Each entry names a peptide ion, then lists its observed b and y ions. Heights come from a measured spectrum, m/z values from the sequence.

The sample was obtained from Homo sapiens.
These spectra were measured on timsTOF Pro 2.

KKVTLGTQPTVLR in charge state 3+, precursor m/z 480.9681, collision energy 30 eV
288.20 47 y2
357.22 30 y6++
488.32 80 y4
570.40 100 b5
585.37 92 y5
627.42 53 b6
713.43 29 y6
814.48 15 y7

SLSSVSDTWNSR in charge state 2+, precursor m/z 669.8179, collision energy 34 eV
288.16 87 b3
562.27 90 y4
663.32 48 y5
778.35 48 y6
865.38 65 y7
964.45 73 y8
1051.48 33 y9
1138.51 100 y10

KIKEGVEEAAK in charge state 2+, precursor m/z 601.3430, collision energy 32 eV
418.23 37 y4
547.27 40 y5
703.36 44 y7
832.40 100 y8
960.50 38 y9
984.54 57 b9
1073.58 35 y10

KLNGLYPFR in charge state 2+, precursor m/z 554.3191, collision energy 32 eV
419.24 34 y3
582.30 53 y4
689.40 31 b6
695.39 39 y5
752.41 14 y6
866.45 100 y7
979.54 90 y8

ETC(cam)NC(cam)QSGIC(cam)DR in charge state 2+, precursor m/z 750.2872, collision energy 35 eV
290.15 26 y2
391.13 43 b3
450.18 100 y3
505.17 9 b4
563.26 20 y4
620.28 71 y5
665.20 8 b5
707.31 37 y6
793.26 19 b6
835.37 65 y7
880.29 9 b7
995.40 31 y8
1109.45 8 y9
1269.48 8 y10

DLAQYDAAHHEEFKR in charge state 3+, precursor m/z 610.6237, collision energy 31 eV
229.12 17 b2
300.16 15 b3
303.21 12 y2
428.21 15 b4
450.28 13 y3
491.75 31 y7++
527.26 23 y8++
562.78 23 y9++
579.32 35 y4
620.30 100 y10++
701.83 30 y11++
708.37 29 y5
765.86 29 y12++
801.38 30 y13++
845.43 12 y6
982.49 20 y7
1053.52 5 y8
1124.56 6 y9
1239.59 14 y10

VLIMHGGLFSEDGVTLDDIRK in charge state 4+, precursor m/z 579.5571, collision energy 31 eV
411.24 68 b8++
416.30 100 y3
430.75 32 y7++
480.28 68 y8++
531.32 18 y4
594.34 58 b5
646.35 37 y5
674.34 34 y12++
708.39 18 b7
759.44 21 y6
821.47 34 b8
860.48 61 y7
959.55 21 y8
995.49 69 y18++
1016.57 19 y9
1131.60 19 y10